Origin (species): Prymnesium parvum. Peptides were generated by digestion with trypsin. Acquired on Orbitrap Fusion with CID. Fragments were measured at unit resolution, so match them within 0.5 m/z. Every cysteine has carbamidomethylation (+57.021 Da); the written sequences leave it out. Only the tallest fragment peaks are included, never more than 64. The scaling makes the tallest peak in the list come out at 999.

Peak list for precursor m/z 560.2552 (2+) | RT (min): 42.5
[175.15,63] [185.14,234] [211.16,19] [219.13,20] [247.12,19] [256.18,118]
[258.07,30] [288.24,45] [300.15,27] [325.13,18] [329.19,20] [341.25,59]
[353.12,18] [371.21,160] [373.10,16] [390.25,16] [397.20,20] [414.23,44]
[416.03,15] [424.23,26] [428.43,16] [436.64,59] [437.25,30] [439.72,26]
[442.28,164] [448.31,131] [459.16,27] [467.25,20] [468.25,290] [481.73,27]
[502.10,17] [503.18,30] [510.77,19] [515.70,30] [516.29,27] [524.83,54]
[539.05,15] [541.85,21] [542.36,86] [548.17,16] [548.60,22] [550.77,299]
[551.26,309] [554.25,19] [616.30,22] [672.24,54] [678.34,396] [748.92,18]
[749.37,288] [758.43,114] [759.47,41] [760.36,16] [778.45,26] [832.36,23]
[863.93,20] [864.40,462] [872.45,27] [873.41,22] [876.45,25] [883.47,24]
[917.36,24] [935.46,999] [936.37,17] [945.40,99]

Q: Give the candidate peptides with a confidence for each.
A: {"ALADADDCIR": "secure"}

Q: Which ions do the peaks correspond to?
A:
y1	175.15
y2	288.24
y3	448.31
y5	678.34
y6	749.37
y7	864.40
y8	935.46
y8^2	468.25
y9^2	524.83
b2	185.14
b3	256.18
b4	371.21
b5	442.28
b7	672.24
b8	832.36
b9	945.40
b5-18	424.23
a5	414.23
precursor-18^2	551.26
y8 M+1	936.37